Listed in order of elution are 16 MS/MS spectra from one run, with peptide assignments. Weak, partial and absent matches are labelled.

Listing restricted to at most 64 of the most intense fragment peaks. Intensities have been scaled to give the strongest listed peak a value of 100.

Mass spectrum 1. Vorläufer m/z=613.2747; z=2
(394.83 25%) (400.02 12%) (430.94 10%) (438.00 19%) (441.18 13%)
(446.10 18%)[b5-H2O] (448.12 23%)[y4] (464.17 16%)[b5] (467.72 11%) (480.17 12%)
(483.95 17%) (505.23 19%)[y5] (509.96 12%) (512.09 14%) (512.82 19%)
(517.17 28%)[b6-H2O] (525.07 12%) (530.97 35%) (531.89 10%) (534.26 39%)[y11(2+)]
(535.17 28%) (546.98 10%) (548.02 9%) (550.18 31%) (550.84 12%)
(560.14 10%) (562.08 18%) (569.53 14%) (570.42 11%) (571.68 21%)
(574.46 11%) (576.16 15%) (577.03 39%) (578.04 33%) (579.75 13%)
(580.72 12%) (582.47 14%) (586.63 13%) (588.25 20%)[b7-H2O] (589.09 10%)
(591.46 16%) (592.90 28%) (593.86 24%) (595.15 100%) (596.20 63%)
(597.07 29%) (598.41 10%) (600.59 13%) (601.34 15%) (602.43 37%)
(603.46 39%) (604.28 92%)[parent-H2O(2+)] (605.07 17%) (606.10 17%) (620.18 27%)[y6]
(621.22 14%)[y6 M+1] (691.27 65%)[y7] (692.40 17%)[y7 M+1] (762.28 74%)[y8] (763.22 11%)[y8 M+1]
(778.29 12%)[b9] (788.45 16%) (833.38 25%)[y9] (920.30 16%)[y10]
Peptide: SAFSAAAN[+0.9840]GSADR (prob. 0.99)
Precursor error: -1.8 ppm
Cleavages seen: 8 of 12

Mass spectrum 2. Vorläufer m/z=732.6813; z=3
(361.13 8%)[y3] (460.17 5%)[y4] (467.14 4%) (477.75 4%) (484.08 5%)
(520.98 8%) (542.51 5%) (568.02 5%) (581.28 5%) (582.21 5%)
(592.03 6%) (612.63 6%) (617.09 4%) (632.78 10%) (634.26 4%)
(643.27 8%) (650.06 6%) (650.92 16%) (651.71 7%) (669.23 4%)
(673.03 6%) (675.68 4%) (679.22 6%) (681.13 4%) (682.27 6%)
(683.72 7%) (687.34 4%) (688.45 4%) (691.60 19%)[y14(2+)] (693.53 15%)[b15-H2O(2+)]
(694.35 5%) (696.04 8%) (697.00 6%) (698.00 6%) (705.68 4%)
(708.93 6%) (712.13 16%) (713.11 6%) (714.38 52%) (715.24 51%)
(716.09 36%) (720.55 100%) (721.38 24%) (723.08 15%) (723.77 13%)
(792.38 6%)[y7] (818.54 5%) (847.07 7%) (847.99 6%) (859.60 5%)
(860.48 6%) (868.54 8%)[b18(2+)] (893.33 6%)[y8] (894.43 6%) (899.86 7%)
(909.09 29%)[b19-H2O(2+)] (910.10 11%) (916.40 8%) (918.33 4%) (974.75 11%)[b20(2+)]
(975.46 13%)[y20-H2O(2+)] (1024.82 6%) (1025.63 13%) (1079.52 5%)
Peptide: QVANATNDSAGDGTTC[+57.0215]ATVLTK with an M+1 precursor (prob. 0.85)
Cleavages seen: 6 of 21

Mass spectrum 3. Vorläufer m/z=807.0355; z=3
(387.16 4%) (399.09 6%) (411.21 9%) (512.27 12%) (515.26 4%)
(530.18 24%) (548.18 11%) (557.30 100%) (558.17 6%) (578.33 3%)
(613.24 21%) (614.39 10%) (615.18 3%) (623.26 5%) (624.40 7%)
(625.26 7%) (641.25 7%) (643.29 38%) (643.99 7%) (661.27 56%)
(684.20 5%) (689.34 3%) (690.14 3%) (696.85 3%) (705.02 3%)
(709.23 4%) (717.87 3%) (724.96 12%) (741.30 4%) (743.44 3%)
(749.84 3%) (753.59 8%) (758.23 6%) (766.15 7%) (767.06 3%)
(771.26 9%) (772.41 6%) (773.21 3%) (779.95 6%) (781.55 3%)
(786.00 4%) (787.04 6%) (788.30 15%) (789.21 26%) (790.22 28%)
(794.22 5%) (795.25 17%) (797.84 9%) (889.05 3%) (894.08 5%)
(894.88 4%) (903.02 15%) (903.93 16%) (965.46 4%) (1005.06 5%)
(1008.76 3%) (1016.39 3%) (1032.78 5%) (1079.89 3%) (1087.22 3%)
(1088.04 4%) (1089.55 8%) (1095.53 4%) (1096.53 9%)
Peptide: no confident match

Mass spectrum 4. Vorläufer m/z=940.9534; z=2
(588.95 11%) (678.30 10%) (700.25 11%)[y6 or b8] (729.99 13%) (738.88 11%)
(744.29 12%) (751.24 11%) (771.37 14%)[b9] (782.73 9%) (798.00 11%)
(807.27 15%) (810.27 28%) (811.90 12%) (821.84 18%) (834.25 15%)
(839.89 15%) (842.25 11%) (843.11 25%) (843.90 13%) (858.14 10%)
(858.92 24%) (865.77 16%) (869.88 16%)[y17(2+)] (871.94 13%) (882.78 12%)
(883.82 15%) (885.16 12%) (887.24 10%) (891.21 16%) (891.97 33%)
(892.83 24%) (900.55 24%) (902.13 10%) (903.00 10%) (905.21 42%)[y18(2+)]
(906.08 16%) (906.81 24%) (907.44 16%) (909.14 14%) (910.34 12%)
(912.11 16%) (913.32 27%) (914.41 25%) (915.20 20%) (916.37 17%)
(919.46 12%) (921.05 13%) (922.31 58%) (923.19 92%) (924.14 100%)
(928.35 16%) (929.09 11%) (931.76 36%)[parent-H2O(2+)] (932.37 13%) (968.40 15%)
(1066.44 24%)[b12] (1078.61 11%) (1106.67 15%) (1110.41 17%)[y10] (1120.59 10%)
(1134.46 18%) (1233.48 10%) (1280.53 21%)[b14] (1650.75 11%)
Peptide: AAEAGGDKAPVVDVSQFGY (prob. 0.75)

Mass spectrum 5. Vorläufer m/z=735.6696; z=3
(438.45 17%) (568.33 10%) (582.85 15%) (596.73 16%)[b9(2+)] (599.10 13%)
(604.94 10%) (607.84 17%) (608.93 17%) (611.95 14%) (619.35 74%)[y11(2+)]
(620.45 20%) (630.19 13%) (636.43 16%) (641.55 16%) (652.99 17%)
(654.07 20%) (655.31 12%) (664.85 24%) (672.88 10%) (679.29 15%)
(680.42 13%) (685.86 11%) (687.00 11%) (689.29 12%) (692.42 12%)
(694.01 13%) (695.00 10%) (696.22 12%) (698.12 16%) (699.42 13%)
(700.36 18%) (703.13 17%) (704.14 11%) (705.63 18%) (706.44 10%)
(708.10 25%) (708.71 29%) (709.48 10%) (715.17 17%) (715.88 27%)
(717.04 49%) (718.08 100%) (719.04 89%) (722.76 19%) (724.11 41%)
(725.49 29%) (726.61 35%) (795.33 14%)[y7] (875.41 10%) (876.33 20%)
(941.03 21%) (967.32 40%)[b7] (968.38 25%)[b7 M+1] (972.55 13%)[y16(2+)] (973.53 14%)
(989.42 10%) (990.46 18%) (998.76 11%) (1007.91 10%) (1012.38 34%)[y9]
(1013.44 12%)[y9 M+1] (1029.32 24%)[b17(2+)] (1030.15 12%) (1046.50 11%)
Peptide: IFFHDC[+57.0215]FPQGC[+57.0215]DASVYLK with an M+1 precursor (prob. 0.80)

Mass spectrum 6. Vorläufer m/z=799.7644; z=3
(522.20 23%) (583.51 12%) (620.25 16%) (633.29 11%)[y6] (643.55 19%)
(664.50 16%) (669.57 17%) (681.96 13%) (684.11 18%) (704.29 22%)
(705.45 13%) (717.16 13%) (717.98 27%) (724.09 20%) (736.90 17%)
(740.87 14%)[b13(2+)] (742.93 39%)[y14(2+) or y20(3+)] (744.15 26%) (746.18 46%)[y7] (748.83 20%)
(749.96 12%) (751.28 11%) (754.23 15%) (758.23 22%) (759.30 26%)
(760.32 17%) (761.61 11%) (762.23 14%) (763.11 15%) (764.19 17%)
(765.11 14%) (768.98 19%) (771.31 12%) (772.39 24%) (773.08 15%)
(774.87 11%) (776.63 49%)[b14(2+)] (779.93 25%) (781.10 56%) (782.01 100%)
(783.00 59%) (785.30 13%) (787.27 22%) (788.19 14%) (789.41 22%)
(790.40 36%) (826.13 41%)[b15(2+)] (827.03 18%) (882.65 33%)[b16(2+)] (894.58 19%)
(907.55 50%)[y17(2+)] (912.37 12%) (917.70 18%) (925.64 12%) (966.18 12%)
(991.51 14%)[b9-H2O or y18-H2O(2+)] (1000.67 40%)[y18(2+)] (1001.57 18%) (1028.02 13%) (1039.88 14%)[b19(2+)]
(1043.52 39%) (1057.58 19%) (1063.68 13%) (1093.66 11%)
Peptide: AVILWTLDPAERDAVLANETAK with an M+1 precursor (prob. 0.90)
Cleavages seen: 7 of 21

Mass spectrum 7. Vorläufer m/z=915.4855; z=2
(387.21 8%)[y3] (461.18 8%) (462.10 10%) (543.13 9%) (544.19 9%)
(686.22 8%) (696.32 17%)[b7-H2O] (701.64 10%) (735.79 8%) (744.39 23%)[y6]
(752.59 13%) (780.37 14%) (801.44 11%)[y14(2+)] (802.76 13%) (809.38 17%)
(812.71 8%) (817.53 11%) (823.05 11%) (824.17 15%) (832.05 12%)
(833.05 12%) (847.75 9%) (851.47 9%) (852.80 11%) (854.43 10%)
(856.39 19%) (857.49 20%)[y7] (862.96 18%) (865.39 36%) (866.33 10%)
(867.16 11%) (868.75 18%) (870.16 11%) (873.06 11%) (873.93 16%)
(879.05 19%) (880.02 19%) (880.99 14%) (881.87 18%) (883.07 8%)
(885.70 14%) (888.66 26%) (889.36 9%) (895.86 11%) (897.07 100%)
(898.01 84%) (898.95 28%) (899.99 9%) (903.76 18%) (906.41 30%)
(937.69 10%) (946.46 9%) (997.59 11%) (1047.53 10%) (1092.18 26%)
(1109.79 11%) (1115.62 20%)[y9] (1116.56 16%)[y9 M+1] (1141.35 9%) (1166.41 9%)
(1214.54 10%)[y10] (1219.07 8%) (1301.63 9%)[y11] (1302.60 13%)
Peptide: LNQATSVEEIDELIVR with an M+1 precursor (prob. 0.90)
Cleavages seen: 7 of 15

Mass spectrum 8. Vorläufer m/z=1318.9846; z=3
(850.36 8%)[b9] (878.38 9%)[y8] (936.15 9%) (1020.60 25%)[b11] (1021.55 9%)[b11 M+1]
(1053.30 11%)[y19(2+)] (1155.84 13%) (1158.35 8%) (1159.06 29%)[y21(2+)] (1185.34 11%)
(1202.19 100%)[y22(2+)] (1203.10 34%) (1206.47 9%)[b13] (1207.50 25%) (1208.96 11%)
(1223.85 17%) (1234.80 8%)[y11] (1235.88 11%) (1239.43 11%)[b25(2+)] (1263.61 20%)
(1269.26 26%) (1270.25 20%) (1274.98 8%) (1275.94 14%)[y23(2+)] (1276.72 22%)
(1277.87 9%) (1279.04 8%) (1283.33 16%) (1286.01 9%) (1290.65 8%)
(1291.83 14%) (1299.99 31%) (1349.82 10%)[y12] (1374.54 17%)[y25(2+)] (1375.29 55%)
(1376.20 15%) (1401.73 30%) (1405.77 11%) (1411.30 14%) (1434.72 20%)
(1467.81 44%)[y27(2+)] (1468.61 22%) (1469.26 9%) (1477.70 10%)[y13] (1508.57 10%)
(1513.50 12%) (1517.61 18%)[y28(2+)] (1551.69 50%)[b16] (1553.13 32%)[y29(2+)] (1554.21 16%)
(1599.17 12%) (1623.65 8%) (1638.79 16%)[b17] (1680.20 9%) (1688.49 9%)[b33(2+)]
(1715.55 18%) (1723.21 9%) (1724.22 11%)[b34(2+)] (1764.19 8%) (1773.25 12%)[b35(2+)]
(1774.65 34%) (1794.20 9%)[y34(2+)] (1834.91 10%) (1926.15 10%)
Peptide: QAPAPAQSVAVDAPTFSPNPESSNIQDQEVDALAVYVK with an M+1 precursor (prob. 0.80)

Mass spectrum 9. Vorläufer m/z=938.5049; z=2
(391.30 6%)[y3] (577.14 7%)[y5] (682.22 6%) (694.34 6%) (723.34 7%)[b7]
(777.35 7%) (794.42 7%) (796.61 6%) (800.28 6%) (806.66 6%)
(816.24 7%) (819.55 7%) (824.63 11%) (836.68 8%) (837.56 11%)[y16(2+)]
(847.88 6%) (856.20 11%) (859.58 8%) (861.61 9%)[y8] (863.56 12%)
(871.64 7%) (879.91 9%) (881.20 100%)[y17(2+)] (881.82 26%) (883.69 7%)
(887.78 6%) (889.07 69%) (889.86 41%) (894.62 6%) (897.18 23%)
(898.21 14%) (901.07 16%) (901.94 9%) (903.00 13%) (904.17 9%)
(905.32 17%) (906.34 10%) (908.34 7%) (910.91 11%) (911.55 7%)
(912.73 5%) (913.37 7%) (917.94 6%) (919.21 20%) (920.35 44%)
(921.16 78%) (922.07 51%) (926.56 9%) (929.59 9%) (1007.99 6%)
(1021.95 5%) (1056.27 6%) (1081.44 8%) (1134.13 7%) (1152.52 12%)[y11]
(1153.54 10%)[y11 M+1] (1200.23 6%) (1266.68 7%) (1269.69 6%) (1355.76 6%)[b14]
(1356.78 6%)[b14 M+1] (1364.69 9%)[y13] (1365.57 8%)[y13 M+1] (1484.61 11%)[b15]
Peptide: NSPLVVLSGFNGLGEPFK with an M+1 precursor (prob. 0.30)

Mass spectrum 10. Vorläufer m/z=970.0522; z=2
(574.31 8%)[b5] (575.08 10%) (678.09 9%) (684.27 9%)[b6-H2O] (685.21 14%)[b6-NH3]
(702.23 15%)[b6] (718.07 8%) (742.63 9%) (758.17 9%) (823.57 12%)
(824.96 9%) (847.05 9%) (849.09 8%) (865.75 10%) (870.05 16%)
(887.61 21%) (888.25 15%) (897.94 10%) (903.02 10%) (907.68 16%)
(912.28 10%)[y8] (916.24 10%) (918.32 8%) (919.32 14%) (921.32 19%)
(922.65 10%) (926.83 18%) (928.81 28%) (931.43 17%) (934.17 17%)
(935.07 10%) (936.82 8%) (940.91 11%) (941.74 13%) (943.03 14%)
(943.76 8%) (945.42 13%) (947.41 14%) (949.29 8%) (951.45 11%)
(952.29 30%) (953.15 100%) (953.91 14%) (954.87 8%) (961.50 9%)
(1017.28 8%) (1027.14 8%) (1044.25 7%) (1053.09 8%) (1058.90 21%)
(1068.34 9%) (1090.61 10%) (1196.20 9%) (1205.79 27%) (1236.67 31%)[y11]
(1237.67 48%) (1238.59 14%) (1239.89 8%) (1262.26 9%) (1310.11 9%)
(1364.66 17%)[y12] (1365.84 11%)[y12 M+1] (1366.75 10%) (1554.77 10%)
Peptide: EIFLAQPNLLELEAPIK with an M+1 precursor (prob. 0.35)

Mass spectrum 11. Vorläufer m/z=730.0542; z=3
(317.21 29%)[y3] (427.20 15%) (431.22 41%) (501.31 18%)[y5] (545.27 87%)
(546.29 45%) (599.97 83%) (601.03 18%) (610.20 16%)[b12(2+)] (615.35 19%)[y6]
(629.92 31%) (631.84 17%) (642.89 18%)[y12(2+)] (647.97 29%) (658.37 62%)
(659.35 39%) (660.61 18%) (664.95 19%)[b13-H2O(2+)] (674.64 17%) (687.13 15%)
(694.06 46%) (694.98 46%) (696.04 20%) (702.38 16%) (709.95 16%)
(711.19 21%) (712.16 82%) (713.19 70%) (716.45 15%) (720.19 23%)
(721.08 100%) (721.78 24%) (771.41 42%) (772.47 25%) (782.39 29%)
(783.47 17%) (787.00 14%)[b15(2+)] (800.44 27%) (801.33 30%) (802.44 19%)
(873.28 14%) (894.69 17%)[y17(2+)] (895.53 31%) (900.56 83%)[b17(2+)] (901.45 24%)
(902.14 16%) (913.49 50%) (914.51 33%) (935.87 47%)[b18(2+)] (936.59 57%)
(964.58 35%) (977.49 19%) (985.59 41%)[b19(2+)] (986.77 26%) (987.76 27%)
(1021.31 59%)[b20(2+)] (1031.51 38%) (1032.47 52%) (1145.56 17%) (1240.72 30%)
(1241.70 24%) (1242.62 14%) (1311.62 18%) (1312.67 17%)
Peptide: DVGQETTATDVTQILNLAVAK with an M+1 precursor (prob. 0.90)
Cleavages seen: 9 of 20

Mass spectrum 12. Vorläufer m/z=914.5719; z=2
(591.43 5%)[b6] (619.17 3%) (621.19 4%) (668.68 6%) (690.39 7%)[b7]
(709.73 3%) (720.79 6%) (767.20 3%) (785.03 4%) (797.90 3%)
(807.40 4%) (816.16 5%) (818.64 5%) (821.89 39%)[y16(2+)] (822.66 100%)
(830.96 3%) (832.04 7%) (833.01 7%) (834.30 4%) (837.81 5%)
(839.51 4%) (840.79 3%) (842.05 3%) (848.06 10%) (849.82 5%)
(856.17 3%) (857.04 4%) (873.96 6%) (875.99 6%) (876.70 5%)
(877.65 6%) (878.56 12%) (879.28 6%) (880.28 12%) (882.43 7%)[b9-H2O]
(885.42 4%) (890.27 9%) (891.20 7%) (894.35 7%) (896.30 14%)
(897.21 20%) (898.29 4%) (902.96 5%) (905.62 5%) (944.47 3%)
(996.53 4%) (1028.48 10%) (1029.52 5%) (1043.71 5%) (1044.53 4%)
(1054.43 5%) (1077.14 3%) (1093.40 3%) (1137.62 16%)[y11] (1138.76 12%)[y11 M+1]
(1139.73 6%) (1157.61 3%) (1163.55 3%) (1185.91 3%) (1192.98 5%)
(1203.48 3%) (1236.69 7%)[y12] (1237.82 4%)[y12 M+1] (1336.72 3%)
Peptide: IAPPLVVPLPTGELLLGK with an M+1 precursor (prob. 0.30)

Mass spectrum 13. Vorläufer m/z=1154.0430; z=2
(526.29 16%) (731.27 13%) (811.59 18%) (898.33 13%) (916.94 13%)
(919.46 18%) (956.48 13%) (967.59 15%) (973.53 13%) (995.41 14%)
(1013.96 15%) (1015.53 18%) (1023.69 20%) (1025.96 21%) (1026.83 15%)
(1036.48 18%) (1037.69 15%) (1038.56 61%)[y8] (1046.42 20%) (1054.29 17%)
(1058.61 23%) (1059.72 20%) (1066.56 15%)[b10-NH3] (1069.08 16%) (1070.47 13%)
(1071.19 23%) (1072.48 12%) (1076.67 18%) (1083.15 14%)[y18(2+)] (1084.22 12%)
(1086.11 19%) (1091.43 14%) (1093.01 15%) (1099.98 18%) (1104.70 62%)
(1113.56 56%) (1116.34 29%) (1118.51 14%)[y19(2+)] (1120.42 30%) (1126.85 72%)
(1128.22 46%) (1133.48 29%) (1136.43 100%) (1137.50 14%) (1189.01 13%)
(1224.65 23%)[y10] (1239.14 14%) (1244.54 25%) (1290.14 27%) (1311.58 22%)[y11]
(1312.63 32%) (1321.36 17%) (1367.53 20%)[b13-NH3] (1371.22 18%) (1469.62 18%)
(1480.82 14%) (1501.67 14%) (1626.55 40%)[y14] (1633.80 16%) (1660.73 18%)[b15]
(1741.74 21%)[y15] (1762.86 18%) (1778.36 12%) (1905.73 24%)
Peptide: AALFYDN[+0.9840]SLSGEDIYDPFLR (prob. 0.45)

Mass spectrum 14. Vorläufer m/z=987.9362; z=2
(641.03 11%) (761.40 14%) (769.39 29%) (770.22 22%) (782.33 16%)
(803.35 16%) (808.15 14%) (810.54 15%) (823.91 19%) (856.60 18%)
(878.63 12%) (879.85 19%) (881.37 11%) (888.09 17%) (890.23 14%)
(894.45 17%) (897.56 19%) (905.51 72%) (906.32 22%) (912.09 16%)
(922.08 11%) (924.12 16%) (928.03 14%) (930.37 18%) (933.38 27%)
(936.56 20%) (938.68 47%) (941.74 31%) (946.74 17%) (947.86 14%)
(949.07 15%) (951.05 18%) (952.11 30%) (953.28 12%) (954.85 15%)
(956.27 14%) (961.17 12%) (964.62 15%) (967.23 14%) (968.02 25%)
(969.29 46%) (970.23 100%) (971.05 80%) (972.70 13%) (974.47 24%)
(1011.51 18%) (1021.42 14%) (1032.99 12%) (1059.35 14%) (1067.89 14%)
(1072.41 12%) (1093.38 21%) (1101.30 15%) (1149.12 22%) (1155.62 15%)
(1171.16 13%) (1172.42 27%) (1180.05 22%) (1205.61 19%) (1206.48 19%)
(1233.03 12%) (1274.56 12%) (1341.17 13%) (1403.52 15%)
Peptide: no confident match

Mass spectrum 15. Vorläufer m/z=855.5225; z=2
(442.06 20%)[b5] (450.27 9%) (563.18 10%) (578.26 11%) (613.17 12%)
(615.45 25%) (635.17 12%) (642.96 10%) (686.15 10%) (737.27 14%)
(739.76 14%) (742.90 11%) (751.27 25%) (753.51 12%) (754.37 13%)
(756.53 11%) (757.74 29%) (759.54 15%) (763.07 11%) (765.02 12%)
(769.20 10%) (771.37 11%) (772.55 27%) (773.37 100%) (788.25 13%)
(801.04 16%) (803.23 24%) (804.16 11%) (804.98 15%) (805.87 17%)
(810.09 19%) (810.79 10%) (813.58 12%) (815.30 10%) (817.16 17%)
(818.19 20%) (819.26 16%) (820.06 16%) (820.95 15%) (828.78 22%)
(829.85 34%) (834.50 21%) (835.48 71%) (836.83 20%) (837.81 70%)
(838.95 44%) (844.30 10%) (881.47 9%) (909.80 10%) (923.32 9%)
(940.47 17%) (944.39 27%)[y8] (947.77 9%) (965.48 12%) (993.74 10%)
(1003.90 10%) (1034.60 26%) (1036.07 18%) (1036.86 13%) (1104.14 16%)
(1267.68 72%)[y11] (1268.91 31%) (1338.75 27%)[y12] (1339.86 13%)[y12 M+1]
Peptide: SALVAPLLDLPLAFLR with an M+1 precursor (prob. 0.25)

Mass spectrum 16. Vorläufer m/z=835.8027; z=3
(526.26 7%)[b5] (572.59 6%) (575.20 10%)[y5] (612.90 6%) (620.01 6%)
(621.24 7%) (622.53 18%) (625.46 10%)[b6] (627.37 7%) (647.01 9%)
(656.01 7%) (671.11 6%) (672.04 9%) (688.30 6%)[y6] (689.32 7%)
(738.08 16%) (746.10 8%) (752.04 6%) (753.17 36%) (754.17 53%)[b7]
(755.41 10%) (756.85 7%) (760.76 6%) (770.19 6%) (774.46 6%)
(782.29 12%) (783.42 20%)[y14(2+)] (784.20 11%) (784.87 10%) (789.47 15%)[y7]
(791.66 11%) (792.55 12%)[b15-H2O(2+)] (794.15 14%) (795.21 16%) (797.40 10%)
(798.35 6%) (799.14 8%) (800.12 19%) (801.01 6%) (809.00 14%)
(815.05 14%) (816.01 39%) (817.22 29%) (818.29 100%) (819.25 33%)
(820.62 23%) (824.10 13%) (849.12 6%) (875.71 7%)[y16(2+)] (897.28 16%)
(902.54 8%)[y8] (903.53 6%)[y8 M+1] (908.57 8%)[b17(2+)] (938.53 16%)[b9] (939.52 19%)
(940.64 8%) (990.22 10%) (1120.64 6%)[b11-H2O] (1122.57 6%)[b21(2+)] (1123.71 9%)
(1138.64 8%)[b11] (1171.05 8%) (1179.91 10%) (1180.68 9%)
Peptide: AIEVLVELASLQTSFLTLDEAIK with an M+2 precursor (prob. 0.70); alternatively AVELLVELASLQTSFLTLDEAIK with an M+2 precursor (prob. 0.15)

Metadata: Enzyme used for proteolysis: trypsin. Fragmentation | CID. Fragments were measured at unit resolution, so match them within 0.5 m/z.